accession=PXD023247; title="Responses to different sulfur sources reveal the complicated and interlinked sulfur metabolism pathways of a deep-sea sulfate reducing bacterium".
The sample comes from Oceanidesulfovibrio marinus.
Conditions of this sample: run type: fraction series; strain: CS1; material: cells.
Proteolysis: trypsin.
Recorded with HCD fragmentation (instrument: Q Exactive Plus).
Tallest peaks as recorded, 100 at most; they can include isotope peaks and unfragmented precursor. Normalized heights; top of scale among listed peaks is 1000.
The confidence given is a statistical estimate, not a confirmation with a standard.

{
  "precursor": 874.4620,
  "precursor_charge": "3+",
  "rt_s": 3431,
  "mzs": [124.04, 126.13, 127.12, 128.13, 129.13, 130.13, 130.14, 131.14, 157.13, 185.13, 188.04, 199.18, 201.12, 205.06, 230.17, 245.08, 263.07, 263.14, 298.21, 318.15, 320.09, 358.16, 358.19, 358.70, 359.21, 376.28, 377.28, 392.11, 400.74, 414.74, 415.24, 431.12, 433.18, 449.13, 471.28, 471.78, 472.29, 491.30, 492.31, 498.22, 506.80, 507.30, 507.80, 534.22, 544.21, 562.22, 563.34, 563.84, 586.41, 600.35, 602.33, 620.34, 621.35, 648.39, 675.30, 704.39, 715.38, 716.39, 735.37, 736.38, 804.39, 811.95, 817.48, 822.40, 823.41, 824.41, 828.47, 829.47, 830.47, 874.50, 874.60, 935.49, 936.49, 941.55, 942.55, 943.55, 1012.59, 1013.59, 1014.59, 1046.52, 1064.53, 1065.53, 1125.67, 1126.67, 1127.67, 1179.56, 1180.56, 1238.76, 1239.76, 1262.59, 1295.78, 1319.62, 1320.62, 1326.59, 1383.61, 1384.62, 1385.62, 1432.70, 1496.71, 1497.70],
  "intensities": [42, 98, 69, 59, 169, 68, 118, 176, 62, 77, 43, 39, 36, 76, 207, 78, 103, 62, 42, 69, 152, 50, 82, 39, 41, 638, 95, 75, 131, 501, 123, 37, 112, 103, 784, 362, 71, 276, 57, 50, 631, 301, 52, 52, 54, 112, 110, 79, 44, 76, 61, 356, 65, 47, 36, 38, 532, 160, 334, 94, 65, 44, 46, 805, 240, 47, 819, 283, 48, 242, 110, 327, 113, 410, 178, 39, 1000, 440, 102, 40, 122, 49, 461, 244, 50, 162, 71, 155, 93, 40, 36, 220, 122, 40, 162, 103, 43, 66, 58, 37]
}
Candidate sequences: {"(tmt)-ELQDIIAILGM(ox)DELSDEDK(tmt)": 0.99}
Modified residues: a TMT 6/10/11-plex tag on the N-terminus, oxidation on M11 and a TMT 6/10/11-plex tag on K19
Error: +3.1 ppm
Share of listed intensity explained: 73%
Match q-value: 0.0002
Protein's organism: Oceanidesulfovibrio marinus
Observed mass: 2620.364 Da
Residues the ladder does not order: L2-Q3
Identified fragments: 126.13 is reporter; 127.12 is reporter; 128.13 is reporter; 129.13 is reporter; 130.13 is reporter; 130.14 is reporter; 131.14 is reporter; 157.13 is int. IA-CO; 185.13 is int. IA; 201.12 is int. LS; 205.06 is int. GM(ox); 230.17 is tag ion; 245.08 is int. DE; 263.07 is int. M(ox)D; 298.21 is int. IIA; 318.15 is int. LGM(ox); 320.09 is int. GM(ox)D; 358.16 is int. DEL; 359.21 is b1; 376.28 is y1; 377.28 is y1 M+1; 392.11 is int. M(ox)DE; 433.18 is int. LGM(ox)D; 449.13 is int. GM(ox)DE; 491.30 is y2; 492.31 is y2 M+1; 600.35 is b3; 602.33 is y3-H2O; 620.34 is y3; 621.35 is y3 M+1; 715.38 is b4; 716.39 is b4 M+1; 735.37 is y4; 736.38 is y4 M+1; 804.39 is y5-H2O; 822.40 is y5; 823.41 is y5 M+1; 824.41 is y5 M+2; 828.47 is b5; 829.47 is b5 M+1; 830.47 is b5 M+2; 935.49 is y6; 936.49 is y6 M+1; 941.55 is b6; 942.55 is b6 M+1; 943.55 is b6 M+2; 1012.59 is b7; 1013.59 is b7 M+1; 1014.59 is b7 M+2; 1046.52 is y7-H2O; 1064.53 is y7; 1065.53 is y7 M+1; 1125.67 is b8; 1126.67 is b8 M+1; 1127.67 is b8 M+2; 1179.56 is y8; 1180.56 is y8 M+1; 1238.76 is b9; 1239.76 is b9 M+1; 1262.59 is y9-CH4SO; 1295.78 is b10; 1319.62 is y10-CH4SO; 1320.62 is y10-CH4SO M+1; 1326.59 is y9; 1383.61 is y10; 1384.62 is y10 M+1; 1385.62 is y10 M+2; 1432.70 is y11-CH4SO; 1496.71 is y11